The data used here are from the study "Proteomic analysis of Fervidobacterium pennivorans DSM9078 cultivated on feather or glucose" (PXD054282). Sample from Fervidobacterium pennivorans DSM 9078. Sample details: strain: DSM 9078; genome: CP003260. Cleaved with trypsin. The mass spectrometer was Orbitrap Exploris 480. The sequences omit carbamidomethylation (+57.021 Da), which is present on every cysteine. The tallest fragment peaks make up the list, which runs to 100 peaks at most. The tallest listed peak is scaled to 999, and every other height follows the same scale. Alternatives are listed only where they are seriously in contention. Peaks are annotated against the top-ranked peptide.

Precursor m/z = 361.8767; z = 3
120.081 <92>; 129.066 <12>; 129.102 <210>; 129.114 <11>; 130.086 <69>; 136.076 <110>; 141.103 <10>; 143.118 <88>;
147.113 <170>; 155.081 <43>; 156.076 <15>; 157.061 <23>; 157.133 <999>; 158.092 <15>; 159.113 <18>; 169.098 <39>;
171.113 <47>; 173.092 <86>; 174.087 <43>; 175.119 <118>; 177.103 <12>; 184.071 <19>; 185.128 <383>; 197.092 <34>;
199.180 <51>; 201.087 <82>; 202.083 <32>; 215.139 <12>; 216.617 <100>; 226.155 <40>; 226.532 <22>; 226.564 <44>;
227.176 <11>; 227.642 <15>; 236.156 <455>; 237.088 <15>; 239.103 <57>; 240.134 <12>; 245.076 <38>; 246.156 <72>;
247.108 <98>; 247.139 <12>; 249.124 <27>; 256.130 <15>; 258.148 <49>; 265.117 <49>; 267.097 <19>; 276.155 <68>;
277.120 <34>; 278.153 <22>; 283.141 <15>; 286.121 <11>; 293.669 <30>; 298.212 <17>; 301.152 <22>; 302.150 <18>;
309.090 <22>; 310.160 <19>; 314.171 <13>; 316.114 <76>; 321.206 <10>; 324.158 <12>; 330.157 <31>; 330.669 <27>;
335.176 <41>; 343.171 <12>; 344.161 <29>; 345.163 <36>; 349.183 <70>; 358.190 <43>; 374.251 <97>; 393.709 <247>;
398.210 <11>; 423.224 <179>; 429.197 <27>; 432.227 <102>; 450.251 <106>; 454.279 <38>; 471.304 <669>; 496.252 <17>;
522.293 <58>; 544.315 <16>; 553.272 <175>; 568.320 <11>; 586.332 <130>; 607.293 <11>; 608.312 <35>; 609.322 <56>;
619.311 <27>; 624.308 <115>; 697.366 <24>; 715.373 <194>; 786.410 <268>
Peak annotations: 129.114 is immonium R; 157.133 is a2; 158.092 is y1-NH3; 173.092 is int(AE-CO); 175.119 is y1; 185.128 is b2; 199.180 is int(II-CO); 201.087 is int(AE); 226.155 is int(PK); 227.176 is int(II); 227.642 is y4-NH3(2+); 236.156 is y4(2+); 245.076 is int(ED); 246.156 is y2; 293.669 is y5(2+); 298.212 is b3; 314.171 is int(IAE); 316.114 is int(AED); 349.183 is y6-H2O(2+); 358.190 is y6(2+); 374.251 is y3; 393.709 is y7(2+); 429.197 is int(IAED); 450.251 is y8(2+); 454.279 is y4-NH3; 471.304 is y4; 568.320 is y5-H2O; 586.332 is y5; 697.366 is y6-H2O; 715.373 is y6; 786.410 is y7
Rank 1: AIIAEDPKAR
Est. probability: 99%
Other candidates: -
PTMs: none | Molecular formula: C47H82N14O15 | Calculated mass: 1082.6084 Da | Precursor mass error: -0.1 ppm | Matched intensity: 61% | Cleavages seen: 8 of 9 | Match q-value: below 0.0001 | From protein: S-adenosylmethionine synthase (metK, H9UAG0) | Position in protein: 29-38 | Protein's organism: Fervidobacterium pennivorans | Precursor neutral mass: 1082.608 Da | Order taken from the database: A1-I2